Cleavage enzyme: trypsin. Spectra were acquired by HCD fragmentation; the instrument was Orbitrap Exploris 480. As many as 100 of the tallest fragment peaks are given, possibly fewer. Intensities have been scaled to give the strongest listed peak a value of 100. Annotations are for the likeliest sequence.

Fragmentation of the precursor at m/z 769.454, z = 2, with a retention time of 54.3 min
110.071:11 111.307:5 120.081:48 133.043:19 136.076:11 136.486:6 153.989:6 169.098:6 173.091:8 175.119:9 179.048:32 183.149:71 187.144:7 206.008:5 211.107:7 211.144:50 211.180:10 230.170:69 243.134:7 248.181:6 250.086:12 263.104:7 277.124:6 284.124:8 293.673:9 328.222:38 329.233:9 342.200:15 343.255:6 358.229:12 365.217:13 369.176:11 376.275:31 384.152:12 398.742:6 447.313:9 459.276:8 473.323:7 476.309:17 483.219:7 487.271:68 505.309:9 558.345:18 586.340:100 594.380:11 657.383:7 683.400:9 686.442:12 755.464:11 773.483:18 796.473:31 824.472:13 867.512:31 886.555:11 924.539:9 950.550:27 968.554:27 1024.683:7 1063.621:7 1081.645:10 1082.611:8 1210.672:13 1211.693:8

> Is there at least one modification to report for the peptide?
Yes, a TMT 6/10/11-plex tag on the N-terminus.

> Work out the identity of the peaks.
y3 +PLV 328.222
b1 +(tmt)-Q 358.229
b2 +E 487.271
b3 +V 586.340
b4 +P 683.400
b5 +L 796.473
b6 +A 867.512
b7 +T 968.554
b8 +L 1081.645
b9 +E 1210.672
b7-H2O 950.550
b8-H2O 1063.621
a2 459.276
a3 558.345
intact tag 230.170

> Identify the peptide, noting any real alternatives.
(tmt)-QEVPLATLEPLV
Certainty: almost certain
Competing matches: nothing close